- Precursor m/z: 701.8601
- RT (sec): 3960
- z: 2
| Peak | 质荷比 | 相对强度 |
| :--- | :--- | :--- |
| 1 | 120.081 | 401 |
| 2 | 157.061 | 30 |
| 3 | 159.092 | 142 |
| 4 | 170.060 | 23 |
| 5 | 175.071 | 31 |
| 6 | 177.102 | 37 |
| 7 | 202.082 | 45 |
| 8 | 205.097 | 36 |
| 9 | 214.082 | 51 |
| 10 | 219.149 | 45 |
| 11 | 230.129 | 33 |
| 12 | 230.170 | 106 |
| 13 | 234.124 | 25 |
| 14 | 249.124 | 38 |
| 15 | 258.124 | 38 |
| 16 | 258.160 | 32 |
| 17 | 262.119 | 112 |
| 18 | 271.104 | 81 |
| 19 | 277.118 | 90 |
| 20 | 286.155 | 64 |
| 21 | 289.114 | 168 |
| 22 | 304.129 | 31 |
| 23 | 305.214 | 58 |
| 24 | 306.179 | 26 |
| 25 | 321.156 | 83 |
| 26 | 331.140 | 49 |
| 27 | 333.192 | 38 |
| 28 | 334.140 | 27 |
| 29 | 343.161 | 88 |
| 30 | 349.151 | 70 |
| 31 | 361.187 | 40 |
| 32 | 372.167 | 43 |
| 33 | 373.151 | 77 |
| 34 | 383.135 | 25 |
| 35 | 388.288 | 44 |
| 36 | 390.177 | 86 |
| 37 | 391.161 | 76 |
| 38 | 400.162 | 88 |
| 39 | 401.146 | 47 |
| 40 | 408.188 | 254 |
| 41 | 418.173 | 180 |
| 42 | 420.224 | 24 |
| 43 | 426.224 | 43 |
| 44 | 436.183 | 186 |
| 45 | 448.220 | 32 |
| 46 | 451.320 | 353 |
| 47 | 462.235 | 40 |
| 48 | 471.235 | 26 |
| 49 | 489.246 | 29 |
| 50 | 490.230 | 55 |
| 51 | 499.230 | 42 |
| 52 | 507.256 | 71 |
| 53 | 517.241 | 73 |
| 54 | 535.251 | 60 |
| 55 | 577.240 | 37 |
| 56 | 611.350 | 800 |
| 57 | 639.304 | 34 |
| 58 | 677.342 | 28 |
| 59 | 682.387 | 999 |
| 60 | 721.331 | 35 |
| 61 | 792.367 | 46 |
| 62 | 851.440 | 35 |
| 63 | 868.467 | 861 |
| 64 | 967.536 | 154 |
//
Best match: SSGGFVWAC(cam)K(tmtpro)
Posterior probability: 99%
Molecular formula: C57[13C]7H96N14[15N]2O17S; Bonds covered: 7 of 9; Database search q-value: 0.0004; Organism: Mus musculus; Observed mass: 1401.706 Da; Stretches of unproven order: none
Peak labels:
682.387  y3
868.467  y4
611.350  y2
120.081  immonium F
451.320  y1
408.188  a5
436.183  b5
418.173  b5-H2O
289.114  b4
967.536  y5
159.092  immonium W
262.119  internal GGF
271.104  b4-H2O
517.241  b6-H2O
507.256  a6
349.151  internal SGGF
286.155  internal VW
535.251  b6
305.214  intact tag
214.082  b3-H2O
792.367  b8
202.082  internal SGG
361.187  internal GGFV
258.124  internal WA
177.102  internal GF-CO
205.097  internal GF
721.331  b7
851.440  y4-NH3
230.129  internal WA-CO
258.160  internal VW-CO
175.071  b2
157.061  b2-H2O

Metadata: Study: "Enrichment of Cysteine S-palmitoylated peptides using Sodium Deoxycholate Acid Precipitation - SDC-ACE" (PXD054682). Species listed for the study: Acyrthosiphon pisum and Mus musculus. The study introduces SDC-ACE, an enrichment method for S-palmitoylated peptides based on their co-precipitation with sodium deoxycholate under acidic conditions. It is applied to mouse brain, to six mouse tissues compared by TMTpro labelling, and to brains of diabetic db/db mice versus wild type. The sample: material: tissue membrane protein fraction (pooled TMT mix of six tissues); tmt channels: kidney, heart, brain, liver, brown adipose tissue, white adipose tissue (2 replicates each), tissue mixture; extract: SDC-ACE enriched de-palmitoylated peptides; method: TMTpro labelling, high pH RP fractionation, Orbitrap Exploris 480, HCD; fraction: high pH fraction 05. Cleaved with trypsin. Fragmentation technique: HCD.